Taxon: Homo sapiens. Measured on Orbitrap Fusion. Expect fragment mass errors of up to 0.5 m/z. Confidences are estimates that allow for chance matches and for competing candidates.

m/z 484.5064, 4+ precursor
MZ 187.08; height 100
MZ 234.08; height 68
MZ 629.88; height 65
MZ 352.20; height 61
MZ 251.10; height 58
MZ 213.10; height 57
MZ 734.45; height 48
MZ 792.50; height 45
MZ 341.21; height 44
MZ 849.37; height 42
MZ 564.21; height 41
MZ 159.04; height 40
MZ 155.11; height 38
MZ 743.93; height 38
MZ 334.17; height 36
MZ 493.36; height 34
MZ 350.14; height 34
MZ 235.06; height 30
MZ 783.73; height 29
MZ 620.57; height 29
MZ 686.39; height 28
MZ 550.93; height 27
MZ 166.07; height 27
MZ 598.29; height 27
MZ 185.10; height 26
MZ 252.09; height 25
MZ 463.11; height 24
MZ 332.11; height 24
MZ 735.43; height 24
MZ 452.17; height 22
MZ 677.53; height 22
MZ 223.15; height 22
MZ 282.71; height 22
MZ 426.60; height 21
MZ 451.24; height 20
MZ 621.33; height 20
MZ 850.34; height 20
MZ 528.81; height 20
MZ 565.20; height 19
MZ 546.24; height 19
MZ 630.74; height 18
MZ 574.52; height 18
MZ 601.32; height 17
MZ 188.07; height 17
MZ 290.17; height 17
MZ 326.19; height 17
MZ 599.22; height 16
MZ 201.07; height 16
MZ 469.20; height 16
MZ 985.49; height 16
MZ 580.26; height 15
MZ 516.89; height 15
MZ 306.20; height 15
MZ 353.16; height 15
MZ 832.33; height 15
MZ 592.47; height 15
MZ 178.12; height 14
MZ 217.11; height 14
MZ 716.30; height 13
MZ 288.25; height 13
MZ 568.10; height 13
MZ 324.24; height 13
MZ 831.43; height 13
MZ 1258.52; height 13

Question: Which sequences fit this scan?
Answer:
1. TLHPDLGTDK[Label:13C(6)15N(2)]DK[Label:13C(6)15N(2)]EQWK[Label:13C(6)15N(2)] (prob. 99%)

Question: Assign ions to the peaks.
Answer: y1+ at 155.11; imm W at 159.04; a2+ at 187.08; b5++ at 282.71; a3+ at 324.24; b3-H2O+ at 334.17; y2+ at 341.21; b3+ at 352.20; b3+ 13C at 353.16; y3-H2O+ at 451.24; y3+ at 469.20; y7++ at 493.36; y13+++ at 528.81; b5-H2O+ at 546.24; y8++ at 550.93; b5+ at 564.21; b5+ 13C at 565.20; y14+++ at 574.52; y4-H2O+ at 580.26; b11-H2O++ or y9-H2O++ at 592.47; y4+ at 598.29; y9++ or b11++ at 601.32; y10++ at 629.88; y11-H2O++ or b6+ at 677.53; y11++ at 686.39; b7-H2O+ or y5-H2O+ at 716.30; y5+ at 734.45; y5+ 13C at 735.43; y12++ at 743.93; y13++ at 792.50; y6-H2O+ at 831.43; y6+ at 849.37; y6+ 13C at 850.34; y7+ at 985.49; y10+ at 1258.52

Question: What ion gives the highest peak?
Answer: The peak at m/z 187.08 is the ion a2+, which here means the first 2 residues (TL), charge 1+, minus CO.